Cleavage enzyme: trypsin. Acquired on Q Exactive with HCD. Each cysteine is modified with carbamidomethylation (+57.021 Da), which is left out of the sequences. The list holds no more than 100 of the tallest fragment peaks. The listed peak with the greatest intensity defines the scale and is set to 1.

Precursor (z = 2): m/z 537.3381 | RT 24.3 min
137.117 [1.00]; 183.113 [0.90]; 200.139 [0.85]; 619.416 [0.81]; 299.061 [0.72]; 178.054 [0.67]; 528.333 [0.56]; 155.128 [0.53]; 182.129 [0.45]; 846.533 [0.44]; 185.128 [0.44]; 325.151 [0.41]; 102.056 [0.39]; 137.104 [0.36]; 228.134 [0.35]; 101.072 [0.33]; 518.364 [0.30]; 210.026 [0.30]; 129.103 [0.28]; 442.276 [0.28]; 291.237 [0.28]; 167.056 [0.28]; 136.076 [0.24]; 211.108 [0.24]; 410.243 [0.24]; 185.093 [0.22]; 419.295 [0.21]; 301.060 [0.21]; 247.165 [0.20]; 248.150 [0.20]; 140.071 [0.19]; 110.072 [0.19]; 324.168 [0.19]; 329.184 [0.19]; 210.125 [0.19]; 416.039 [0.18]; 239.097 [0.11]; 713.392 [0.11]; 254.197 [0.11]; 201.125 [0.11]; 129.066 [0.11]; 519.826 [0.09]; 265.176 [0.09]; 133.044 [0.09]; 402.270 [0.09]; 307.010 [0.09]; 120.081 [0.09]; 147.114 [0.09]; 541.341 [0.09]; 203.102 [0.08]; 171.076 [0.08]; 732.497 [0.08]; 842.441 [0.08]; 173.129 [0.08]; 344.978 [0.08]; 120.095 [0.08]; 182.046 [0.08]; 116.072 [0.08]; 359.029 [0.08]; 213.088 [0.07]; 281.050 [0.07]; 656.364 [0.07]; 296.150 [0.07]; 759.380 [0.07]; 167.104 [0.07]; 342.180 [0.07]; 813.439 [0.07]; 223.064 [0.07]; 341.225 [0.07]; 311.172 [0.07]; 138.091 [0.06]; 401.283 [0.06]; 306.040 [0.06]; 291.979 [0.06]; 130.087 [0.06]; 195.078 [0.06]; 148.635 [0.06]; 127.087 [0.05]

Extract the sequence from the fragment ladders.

Precursor at m/z 537.3381 and 2+, hence neutral mass 1072.662 Da.

y series, C-terminal residue first, counted from water plus a proton (19.018):
y1 155.128: +136.110 = K(+8.01)
y2 291.237: +136.109 = K(+8.01)
y3 419.295: +128.058 = Q
y4 518.364: +99.069 = V
y5 619.416: +101.052 = T
y6 732.497: +113.081 = L/I
y7 846.533: +114.036 = N
Interval from the last y ion to the full peptide (MH+): 227.14 = a gap that fits A + R, or L/I + N, or Q + V (order open)

Series: b; read from: N-terminus; start: a proton (1.007):
b2 228.134: +227.127 = a gap that fits A + R, or L/I + N, or Q + V (order open)
b3 342.180: +114.046 = N

The steps fix {227.127}NLTVQK[Label:13C(6)15N(2)]K[Label:13C(6)15N(2)], where a mass stands for residues that they leave open. L = Leu or Ile.

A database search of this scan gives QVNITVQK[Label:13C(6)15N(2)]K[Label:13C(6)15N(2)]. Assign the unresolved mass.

QV weighs 227.127, for the gap of 227.127.
The peptide's calculated mass is 1072.658 Da.

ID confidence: 0.99
Fragment ions: a1 101.072, y1-H2O 137.117, y1 155.128, a2 200.139, b2-H2O 210.125, b2-NH3 211.108, b2 228.134, y2 291.237, internal NIT-H2O 311.172, b3-H2O 324.168, b3-NH3 325.151, internal NIT 329.184, b3 342.180, y3-H2O 401.283, y3-NH3 402.270, y3 419.295, y4 518.364, prec-H2O^2+ 528.333, y5 619.416, y6 732.497, y7 846.533